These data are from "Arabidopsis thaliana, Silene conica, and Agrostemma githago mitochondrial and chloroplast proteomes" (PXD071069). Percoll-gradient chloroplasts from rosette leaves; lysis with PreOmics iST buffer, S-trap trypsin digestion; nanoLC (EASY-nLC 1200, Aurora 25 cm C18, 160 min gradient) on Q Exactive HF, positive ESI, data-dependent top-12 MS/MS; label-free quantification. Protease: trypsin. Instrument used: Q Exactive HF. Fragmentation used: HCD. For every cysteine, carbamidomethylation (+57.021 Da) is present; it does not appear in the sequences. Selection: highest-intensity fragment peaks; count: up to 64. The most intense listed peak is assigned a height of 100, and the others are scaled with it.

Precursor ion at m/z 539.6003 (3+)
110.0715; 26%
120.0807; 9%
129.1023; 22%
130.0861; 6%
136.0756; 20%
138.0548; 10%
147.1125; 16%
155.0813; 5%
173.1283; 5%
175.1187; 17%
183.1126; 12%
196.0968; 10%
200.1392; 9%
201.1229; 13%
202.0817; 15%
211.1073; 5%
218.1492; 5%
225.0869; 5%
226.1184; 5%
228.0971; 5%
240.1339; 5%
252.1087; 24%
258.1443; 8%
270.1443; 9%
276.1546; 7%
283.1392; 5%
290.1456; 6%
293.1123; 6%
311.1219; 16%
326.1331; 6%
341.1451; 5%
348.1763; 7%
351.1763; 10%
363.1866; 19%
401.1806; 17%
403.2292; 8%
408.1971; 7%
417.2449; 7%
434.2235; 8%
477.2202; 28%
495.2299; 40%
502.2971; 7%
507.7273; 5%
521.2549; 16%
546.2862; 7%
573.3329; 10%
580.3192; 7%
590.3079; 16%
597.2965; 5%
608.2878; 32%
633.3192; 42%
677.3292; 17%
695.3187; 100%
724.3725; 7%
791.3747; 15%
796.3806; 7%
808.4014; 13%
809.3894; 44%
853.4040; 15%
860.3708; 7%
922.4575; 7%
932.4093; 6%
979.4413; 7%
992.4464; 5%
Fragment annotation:
ion	m/z
y1+	147.1125
y2+	276.1546
y3+	363.1866
y4+	434.2235
y5+	521.2549
y6+	608.2878
y7+	695.3187
y8+	808.4014
b2+	252.1087
b3+	351.1763
b4+	408.1971
b5+	495.2299
b7++	348.1763
b8+	809.3894
y1-H2O+	129.1023
y1-NH3+	130.0861
y2-H2O+	258.1443
y10-NH3+	992.4464
b5-H2O+	477.2202
b6-H2O+	590.3079
b7-H2O+	677.3292
b8-H2O+	791.3747
internal SI-CO	173.1283
internal SI-H2O	183.1126
internal SI	201.1229
internal SN	202.0817
Imm-H	110.0715
Putative peptide: HNVGSISNISSSASEK
Probability: 99%
Mods: none; Precursor error: -0.7 ppm; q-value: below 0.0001; Observed mass: 1615.779 Da; Residues whose order the peaks leave open: H1-N2, I6-S7